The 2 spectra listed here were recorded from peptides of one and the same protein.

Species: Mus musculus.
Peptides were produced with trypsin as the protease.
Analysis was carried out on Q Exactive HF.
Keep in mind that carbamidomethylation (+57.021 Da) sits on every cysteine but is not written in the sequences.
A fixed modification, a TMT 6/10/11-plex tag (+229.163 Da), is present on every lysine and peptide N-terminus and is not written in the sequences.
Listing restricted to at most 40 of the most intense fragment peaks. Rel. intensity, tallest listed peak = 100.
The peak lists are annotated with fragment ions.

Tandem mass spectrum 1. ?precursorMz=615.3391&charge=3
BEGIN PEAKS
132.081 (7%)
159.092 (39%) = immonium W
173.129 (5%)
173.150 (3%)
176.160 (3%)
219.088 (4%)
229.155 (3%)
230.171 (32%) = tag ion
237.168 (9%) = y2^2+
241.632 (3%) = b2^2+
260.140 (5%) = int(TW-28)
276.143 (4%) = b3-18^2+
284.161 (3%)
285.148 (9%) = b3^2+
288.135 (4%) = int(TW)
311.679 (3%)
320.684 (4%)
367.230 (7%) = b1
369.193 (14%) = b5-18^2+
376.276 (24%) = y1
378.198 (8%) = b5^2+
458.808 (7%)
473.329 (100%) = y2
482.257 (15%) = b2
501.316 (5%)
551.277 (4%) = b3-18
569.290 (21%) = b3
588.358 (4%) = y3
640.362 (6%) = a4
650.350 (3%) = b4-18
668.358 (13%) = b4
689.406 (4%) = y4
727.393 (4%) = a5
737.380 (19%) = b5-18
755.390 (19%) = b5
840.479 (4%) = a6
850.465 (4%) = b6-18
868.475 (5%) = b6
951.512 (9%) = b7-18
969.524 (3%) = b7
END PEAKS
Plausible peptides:
* HDSVSLTWTDPK (99%)

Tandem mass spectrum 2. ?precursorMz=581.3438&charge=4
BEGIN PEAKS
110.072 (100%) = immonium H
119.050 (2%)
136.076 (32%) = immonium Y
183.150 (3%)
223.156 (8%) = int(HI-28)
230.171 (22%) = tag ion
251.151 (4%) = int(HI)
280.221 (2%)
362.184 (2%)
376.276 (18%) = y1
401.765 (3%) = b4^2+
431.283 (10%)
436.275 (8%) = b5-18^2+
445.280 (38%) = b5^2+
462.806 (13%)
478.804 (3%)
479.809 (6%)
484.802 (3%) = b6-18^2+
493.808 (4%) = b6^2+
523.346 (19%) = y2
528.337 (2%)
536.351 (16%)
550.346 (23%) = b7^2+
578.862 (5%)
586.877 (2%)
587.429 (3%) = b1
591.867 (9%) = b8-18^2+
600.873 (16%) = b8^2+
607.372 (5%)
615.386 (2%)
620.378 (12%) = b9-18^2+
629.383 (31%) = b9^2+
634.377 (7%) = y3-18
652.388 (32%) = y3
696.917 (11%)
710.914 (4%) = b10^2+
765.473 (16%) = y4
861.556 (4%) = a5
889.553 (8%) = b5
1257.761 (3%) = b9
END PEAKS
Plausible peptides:
* KTGGSPITGYHIEFK (99%)

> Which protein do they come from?
Titin (Ttn, A2ASS6).